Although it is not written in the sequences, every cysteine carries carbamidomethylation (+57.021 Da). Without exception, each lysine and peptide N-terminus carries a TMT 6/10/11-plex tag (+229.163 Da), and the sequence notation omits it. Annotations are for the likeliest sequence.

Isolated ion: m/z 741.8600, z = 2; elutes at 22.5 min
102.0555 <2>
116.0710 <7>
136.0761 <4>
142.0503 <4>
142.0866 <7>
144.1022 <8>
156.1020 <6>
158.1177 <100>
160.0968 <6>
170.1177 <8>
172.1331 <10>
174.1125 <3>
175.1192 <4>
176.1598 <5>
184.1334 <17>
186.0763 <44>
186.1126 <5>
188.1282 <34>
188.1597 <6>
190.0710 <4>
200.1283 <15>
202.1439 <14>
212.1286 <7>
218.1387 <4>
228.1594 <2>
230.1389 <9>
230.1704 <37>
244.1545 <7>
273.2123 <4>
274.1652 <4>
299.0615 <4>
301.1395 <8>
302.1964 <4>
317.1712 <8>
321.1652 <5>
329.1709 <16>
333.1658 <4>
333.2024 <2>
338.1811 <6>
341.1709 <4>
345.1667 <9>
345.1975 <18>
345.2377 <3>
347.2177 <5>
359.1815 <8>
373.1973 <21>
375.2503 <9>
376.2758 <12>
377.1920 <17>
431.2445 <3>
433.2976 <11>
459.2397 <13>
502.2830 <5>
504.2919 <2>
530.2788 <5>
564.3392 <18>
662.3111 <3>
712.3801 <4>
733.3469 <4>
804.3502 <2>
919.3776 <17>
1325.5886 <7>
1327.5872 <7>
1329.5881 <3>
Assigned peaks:
m/z 376.28: y1 +K
m/z 433.30: y2 +G
m/z 564.34: y3 +M
m/z 345.20: b1 +D
m/z 459.24: b2 +N
m/z 530.28: b3 +A
m/z 804.35: b5 +CN
m/z 919.38: b6 +D
m/z 431.24: a2
m/z 502.28: a3
m/z 733.35: parent-NH3^2+
m/z 230.17: tag ion
ID: DNACNDMGK
P(correct): 0.99
Mods: only the fixed ones
Formula: C53[13C]8H101N15[15N]2O21S2
Precursor mass error: +3.1 ppm
Bond coverage: 7 of 8
Source protein: Protein C10 (Grcc10, O35127)
Location: 41-49
Taxon: Mus musculus
Neutral mass: 1481.705 Da
Residues the ladder does not order: C4-N5

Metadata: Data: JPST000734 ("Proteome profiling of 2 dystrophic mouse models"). Species sampled: Mus musculus. Sample conditions: strain: C57BL/6 background; material: tibialis anterior muscle; health: mixed: healthy and Duchenne muscular dystrophy models; multiplexed genotypes: wild type, mdx, mdx52 (3 mice each); fraction: IEF fraction 22. The protease here was trypsin. The instrument in this experiment was Q Exactive; ions were fragmented by HCD.